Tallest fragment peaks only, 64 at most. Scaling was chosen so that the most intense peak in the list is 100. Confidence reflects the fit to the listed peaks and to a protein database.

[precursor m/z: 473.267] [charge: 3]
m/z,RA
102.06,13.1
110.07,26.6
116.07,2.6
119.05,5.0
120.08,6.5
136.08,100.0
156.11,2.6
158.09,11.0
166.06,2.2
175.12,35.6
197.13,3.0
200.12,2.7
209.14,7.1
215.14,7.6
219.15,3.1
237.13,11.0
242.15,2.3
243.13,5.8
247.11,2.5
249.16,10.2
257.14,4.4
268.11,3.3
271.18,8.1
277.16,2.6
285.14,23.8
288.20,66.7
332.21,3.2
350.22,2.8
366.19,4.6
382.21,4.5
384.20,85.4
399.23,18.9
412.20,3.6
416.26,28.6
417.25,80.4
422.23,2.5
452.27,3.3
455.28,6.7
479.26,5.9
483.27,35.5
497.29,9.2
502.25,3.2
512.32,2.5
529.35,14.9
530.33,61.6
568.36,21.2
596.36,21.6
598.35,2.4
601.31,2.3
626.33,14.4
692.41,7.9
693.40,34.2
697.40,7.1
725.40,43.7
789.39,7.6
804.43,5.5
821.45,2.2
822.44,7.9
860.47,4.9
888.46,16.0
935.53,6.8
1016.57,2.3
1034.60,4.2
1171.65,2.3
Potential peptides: {"VFHVLEYLQ(deam)LR": "98%"}
Modified residues: deamidation on Q9
Chemical formula: C68H104N16O17
Calculated mass: 1416.7765 Da
Matched intensity: 87%
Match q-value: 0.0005
Source protein: Sodium stibogluconate resistance protein (Tb07.27E10.660, Q57ZF5)
Precursor neutral mass: 1416.779 Da
Residues whose order the peaks leave open: V1-F2
Fragment ions:
| m/z | ion |
|---|---|
| 102.06 | imm E |
| 110.07 | imm H |
| 120.08 | imm F |
| 136.08 | imm Y |
| 158.09 | y1-NH3 |
| 175.12 | y1 |
| 209.14 | HV-CO internal |
| 215.14 | LE-CO internal |
| 219.15 | a2 |
| 237.13 | HV internal |
| 243.13 | LE internal |
| 249.16 | YL-CO internal |
| 257.14 | FH-CO internal |
| 271.18 | y2-NH3 |
| 277.16 | YL internal |
| 285.14 | FH internal |
| 288.20 | y2 |
| 350.22 | HVL internal |
| 366.19 | b3-H2O |
| 384.20 | b3 |
| 399.23 | y3-H2O |
| 417.25 | y3 |
| 455.28 | a4 |
| 479.26 | HVLE internal |
| 483.27 | b4 |
| 497.29 | FHVL internal |
| 512.32 | y4-H2O |
| 530.33 | y4 |
| 568.36 | a5 |
| 596.36 | b5 |
| 693.40 | y5 |
| 697.40 | a6 |
| 725.40 | b6 |
| 804.43 | y6-H2O |
| 822.44 | y6 |
| 860.47 | a7 |
| 888.46 | b7 |
| 935.53 | y7 |
| 1034.60 | y8 |
| 1171.65 | y9 |

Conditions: This sample is of Trypanosoma brucei origin. The sample: material: cells; time: bloodstream form. For digestion, trypsin was used. Note that the instrument was Q Exactive. The peak lists were processed by MaxQuant, which moves fragments of known charge to their 1+ m/z.